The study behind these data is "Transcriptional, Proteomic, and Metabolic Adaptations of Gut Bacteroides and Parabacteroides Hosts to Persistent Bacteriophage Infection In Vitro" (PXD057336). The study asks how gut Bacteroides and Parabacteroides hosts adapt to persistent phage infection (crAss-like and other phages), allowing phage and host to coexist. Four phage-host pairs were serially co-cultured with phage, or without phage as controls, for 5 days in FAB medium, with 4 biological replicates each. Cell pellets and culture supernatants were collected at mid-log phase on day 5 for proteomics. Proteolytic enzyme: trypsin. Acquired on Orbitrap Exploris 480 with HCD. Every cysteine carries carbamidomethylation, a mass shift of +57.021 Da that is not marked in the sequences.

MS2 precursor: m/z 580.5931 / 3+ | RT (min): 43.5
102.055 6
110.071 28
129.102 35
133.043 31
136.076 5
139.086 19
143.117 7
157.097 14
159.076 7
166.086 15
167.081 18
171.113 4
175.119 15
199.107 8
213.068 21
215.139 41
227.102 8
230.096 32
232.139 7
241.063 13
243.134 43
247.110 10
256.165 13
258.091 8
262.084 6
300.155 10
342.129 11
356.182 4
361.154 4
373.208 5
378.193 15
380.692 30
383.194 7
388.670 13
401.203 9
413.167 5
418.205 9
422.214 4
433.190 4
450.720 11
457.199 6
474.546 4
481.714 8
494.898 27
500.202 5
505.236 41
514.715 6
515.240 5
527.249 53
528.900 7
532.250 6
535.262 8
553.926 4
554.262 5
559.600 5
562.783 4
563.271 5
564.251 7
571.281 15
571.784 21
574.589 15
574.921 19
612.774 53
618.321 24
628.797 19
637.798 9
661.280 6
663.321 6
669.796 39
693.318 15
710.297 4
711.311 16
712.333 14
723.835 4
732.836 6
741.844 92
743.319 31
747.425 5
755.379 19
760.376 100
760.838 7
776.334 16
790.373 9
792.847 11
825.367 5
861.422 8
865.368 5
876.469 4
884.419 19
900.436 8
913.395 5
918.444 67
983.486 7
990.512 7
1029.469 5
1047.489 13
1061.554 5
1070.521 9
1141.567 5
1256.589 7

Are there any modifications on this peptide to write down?
None to report.

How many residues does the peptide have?
Residues: 16.

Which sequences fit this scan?
CPPEDASVEHLSGGER, very high, 99%

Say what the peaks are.
102.055 -> immonium E; 110.071 -> immonium H; 133.043 -> a1; 175.119 -> y1; 230.096 -> a2; 258.091 -> b2; 342.129 -> internal PED; 378.193 -> y7^2; 413.167 -> internal PEDA; 418.205 -> y4; 494.898 -> y14^3; 500.202 -> internal PEDAS; 505.236 -> y5; 527.249 -> y10-NH3^2; 571.281 -> y11^2; 571.784 -> y11^2 13C; 574.589 -> p-H2O^3; 574.921 -> p-NH3^3; 618.321 -> y6; 628.797 -> y12^2; 693.318 -> y13^2; 732.836 -> y14-H2O^2; 741.844 -> y14^2; 755.379 -> y7; 790.373 -> y15^2; 884.419 -> y8; 983.486 -> y9; 1070.521 -> y10; 1141.567 -> y11; 1256.589 -> y12
Likely co-fragmented peptide: GVVM(+15.99)NPVDHPM(+15.99)GGGEGR/3 at m/z 580.93, with 157.097 -> b2; 232.139 -> y2; 256.165 -> b3; 532.250 -> y6; 776.334 -> y8; 913.395 -> y9